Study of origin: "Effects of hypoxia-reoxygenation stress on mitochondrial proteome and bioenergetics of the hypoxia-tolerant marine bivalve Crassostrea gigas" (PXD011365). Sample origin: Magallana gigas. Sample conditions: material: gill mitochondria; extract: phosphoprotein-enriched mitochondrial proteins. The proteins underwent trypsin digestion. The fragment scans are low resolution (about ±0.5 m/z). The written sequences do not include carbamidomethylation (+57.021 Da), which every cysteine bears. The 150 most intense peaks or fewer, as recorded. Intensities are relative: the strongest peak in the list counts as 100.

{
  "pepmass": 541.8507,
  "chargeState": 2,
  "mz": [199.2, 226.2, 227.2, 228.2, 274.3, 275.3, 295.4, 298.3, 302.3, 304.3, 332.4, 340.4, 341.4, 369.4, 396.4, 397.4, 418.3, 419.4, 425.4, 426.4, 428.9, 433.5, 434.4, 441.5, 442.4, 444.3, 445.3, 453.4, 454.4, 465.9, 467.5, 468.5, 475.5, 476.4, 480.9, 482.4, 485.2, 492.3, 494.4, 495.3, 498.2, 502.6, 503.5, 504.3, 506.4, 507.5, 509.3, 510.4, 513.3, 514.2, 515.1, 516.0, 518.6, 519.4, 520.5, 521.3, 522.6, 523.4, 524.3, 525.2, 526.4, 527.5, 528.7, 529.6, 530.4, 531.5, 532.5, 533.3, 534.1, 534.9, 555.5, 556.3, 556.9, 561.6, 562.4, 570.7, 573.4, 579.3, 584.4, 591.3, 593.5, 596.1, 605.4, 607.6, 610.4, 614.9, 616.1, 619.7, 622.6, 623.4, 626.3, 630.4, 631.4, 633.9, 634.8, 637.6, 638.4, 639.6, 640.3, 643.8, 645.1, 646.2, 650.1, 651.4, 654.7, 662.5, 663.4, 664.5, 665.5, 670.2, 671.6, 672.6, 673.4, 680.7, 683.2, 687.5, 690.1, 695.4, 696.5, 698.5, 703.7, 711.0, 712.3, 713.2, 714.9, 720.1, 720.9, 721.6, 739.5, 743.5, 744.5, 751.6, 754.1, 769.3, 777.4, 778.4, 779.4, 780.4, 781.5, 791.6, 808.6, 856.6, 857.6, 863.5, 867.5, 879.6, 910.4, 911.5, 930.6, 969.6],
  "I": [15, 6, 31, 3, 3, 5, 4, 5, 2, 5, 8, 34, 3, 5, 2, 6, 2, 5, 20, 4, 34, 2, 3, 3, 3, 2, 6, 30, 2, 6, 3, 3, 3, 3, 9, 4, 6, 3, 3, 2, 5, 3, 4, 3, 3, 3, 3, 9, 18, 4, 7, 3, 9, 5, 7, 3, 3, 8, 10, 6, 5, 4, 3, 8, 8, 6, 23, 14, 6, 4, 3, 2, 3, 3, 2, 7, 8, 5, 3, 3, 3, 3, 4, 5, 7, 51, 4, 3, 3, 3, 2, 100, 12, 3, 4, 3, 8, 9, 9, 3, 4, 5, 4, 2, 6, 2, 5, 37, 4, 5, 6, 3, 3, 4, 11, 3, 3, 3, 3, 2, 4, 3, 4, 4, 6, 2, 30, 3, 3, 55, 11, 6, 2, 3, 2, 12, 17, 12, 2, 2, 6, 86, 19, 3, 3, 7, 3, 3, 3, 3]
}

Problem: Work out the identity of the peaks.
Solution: 275.3 -> y3, 332.4 -> y4, 445.3 -> y5, 573.4 -> y6, 630.4 -> y7, 743.5 -> y8, 856.6 -> y9, 428.9 -> y9^2, 969.6 -> y10, 227.2 -> b2, 340.4 -> b3, 453.4 -> b4, 510.4 -> b5, 638.4 -> b6, 751.6 -> b7, 808.6 -> b8, 879.6 -> b9, 791.6 -> b8-NH3, 199.2 -> a2, 425.4 -> a4, 454.4 -> b4 isotope, 631.4 -> y7 isotope, 744.5 -> y8 isotope, 857.6 -> y9 isotope

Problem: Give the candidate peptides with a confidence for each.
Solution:
- ILLIGQIGAGK - 0.99

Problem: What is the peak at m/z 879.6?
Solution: Peak m/z 879.6 -> b9: the first 9 residues (ILLIGQIGA), charge 1+.

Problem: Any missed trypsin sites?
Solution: None were missed.

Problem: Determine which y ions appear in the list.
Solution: y3, y4, y5, y6, y7, y8, y9 and y10.

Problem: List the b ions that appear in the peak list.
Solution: b2, b3, b4, b5, b6, b7, b8 and b9.